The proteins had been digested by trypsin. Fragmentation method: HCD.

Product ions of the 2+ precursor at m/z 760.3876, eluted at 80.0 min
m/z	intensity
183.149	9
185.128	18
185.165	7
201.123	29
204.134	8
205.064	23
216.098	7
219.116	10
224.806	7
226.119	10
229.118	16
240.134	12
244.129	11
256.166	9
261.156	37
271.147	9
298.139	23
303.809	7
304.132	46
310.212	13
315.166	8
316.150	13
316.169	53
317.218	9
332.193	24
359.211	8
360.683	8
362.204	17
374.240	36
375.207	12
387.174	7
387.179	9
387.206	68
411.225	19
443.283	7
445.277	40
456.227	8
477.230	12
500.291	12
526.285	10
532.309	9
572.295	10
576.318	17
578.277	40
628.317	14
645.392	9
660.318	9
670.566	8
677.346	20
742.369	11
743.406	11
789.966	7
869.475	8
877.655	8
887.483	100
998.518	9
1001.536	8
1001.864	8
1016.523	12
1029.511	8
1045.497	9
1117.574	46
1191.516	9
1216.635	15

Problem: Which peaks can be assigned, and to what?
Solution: y3 at 362.20, y4 at 477.23, y5 at 578.28, y6 at 677.35, y8 at 887.48, y9 at 1016.52, y10 at 1117.57, y11 at 1216.64, b3 at 304.13, y6-NH3 at 660.32, y7-NH3^2+ at 387.21, y8-H2O at 869.48, y9-H2O at 998.52, b3-CH4SO at 240.13, internal VTD-H2O at 298.14, internal PLV at 310.21, internal VTD at 316.15, internal PLVTD at 526.29

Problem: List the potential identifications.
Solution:
1. VGM(+15.99)VTEPLVTDSQK (confidence 0.99)

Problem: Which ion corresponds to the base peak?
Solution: Ion: y8. m/z: 887.483. Corresponds to the last 8 residues (PLVTDSQK), charge 1+.

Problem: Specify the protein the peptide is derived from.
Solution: ExbD/TolR family protein (CT0634, Q8KEQ2), residues 125 to 138.